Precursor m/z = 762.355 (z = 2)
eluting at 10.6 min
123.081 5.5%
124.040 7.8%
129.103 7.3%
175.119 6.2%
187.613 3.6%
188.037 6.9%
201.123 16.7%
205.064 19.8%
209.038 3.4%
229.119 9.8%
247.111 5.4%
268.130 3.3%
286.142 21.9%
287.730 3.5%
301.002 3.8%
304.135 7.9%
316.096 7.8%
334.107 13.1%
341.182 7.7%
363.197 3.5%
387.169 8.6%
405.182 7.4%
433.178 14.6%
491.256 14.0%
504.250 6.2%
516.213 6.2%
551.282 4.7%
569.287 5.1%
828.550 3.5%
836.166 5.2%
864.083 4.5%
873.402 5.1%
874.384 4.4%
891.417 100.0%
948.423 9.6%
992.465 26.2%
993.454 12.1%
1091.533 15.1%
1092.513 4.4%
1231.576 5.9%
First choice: VEGM[Oxidation]VTPSTDQSTR
Estimated probability: 99%
Close rivals: none found
Modifications: oxidation on M4 | Chemical formula: C60H102N18O26S | Calculated monoisotopic mass: 1522.6933 Da | Cleavages seen: 8 of 13 | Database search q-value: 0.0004 | Source protein: Lipoprotein (NITMOv2_1165, A0A0K2G9E7) | Location: 90-103 | Species: Nitrospira moscoviensis | Measured neutral mass: 1522.695 Da
Peak assignments:
123.081 5.5% none
124.040 7.8% none
129.103 7.3% none
175.119 6.2% y1
187.613 3.6% none
188.037 6.9% none
201.123 16.7% a2
205.064 19.8% int GM[Oxidation]
209.038 3.4% none
229.119 9.8% b2
247.111 5.4% int M[Oxidation]V
268.130 3.3% b3-H2O
286.142 21.9% b3
287.730 3.5% none
301.002 3.8% none
304.135 7.9% int GM[Oxidation]V
316.096 7.8% int EGM[Oxidation]-H2O
334.107 13.1% int EGM[Oxidation]
341.182 7.7% none
363.197 3.5% y3
387.169 8.6% none
405.182 7.4% a4
433.178 14.6% b4
491.256 14.0% y4
504.250 6.2% none
516.213 6.2% none
551.282 4.7% none
569.287 5.1% none
828.550 3.5% none
836.166 5.2% none
864.083 4.5% none
873.402 5.1% y8-H2O
874.384 4.4% y8-NH3
891.417 100.0% y8
948.423 9.6% none
992.465 26.2% y9
993.454 12.1% none
1091.533 15.1% y10
1092.513 4.4% none
1231.576 5.9% none

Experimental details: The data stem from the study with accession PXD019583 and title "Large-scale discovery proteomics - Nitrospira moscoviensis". The specimen is from Nitrospira moscoviensis. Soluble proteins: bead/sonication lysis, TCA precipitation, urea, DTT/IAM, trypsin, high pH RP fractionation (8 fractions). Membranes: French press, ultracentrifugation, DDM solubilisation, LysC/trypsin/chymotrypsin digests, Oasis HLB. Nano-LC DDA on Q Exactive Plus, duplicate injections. Sample conditions: strain: M-1; genome: NZ_CP011801.1; material: cells; medium: NOB mineral salts medium with nitrite; setting: membrane bioreactor, steady state; extract: membrane protein fraction (DDM solubilised). Cleavage enzyme: trypsin.